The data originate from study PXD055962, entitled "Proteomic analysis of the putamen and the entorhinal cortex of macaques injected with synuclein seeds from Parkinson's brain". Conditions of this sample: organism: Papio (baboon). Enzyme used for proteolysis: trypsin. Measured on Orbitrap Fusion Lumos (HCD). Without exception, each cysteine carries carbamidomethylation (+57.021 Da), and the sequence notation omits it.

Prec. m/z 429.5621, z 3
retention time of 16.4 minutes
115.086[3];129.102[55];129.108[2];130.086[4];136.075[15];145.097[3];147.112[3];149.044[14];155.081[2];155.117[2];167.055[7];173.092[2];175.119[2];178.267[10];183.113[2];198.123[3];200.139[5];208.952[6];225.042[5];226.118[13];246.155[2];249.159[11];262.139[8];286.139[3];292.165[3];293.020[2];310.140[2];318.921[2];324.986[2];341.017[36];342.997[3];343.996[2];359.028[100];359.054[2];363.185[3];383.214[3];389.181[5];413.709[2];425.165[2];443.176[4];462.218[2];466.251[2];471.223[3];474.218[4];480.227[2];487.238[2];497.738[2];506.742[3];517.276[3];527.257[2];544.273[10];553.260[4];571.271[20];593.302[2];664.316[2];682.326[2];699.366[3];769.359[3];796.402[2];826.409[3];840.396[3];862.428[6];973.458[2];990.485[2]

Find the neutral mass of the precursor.
Result 1285.664 Da; calc: (m/z − 1.00728) × 3.

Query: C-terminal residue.
K, lysine.

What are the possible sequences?
1. AKPQYKPPDDK | 0.99

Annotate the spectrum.
y1-H2O = 129.102; y1-NH3 = 130.086; imm(Y) = 136.075; y1 = 147.112; b2-NH3 = 183.113; b2 = 200.139; y2 = 262.139; y5++ = 286.139; internal-PPD = 310.140; y9+++ = 363.185; internal-PQY = 389.181; internal-PPDD = 425.165; y4 = 474.218; y8-NH3++ = 487.238; internal-KPQY = 517.276; y9++ = 544.273; y5-H2O = 553.260; y5 = 571.271; y6 = 699.366; y7 = 862.428; y8-NH3 = 973.458; y8 = 990.485